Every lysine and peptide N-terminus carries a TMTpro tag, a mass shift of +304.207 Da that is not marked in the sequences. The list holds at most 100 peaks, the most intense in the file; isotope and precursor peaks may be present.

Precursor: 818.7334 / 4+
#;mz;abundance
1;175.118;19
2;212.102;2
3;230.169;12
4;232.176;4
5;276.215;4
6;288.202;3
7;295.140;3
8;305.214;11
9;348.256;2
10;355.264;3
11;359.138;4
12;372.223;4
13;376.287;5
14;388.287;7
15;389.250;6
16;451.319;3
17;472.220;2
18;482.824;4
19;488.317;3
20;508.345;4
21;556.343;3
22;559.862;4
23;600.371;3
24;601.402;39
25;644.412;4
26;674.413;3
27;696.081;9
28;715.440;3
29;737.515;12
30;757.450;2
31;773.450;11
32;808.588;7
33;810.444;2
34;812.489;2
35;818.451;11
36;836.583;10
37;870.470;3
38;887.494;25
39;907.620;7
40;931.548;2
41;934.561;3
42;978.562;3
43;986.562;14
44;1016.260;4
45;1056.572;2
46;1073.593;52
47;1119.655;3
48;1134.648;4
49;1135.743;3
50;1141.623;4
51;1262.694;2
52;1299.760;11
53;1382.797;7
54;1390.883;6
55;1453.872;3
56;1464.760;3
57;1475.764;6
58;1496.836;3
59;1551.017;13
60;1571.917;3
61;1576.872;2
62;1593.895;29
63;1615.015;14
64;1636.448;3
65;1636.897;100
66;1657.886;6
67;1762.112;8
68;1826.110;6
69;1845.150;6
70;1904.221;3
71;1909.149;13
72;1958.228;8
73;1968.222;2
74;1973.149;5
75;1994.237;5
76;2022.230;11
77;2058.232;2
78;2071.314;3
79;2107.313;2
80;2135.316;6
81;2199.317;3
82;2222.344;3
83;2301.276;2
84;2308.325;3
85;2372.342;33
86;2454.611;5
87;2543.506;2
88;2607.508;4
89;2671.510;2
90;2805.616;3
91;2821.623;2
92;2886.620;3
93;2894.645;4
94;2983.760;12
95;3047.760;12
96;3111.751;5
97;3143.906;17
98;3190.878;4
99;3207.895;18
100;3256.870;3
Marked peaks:
- 175.118: y1
- 288.202: y2
- 389.250: y3
- 488.317: y4
- 601.402: y5
- 773.450: y7
- 887.494: y8
- 986.562: y9
- 1073.593: y10
- 1299.760: y12
- 1657.886: y15
- 737.515: b1
- 836.583: b2
- 907.620: b3
- 482.824: b4++
- 556.343: b5++
- 1615.015: b7
- 1826.110: b9
- 1973.149: b10
- 696.081: b11+++
- 2199.317: b12
- 2671.510: b17
- 372.223: y3-NH3
- 870.470: y8-NH3
- 1056.572: y10-NH3
- 1382.797: y13-CH4SO
- 1496.836: y14-CH4SO
- 1593.895: y15-CH4SO
- 2301.276: y19-CH4SO
- 1551.017: b7-CH4SO
- 1762.112: b9-CH4SO
- 1909.149: b10-CH4SO
- 978.562: b10-NH3++
- 2022.230: b11-CH4SO
- 2135.316: b12-CH4SO
- 2222.344: b13-CH4SO
- 2607.508: b17-CH4SO
- 808.588: a2
- 1636.448: precursor++
- 359.138: int. PNM(ox)
- 472.220: int. PNM(ox)I
- 715.440: int. AKPN
- 305.214: whole tag
Proposed sequence: KVAGM(ox)AKPNM(ox)IISVNGDLVTIR
ID confidence: secure, 99%
Also possible: none in contention
Calculated mass: 3270.8978 Da
Mass error: +2.1 ppm
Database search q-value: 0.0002
Taxon: Mus musculus
Precursor neutral mass: 3270.904 Da
Stretches of unproven order: A6-K7, P8-N9, G16-D17

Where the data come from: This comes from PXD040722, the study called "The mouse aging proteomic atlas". Sample source (organism): Mus musculus. Sample details: strain: C57BL/6J; genotype: wild type; mixed in run: ages 6, 15, 24 and 30 months. For digestion, trypsin was used. Acquisition instrument: Orbitrap Fusion Lumos.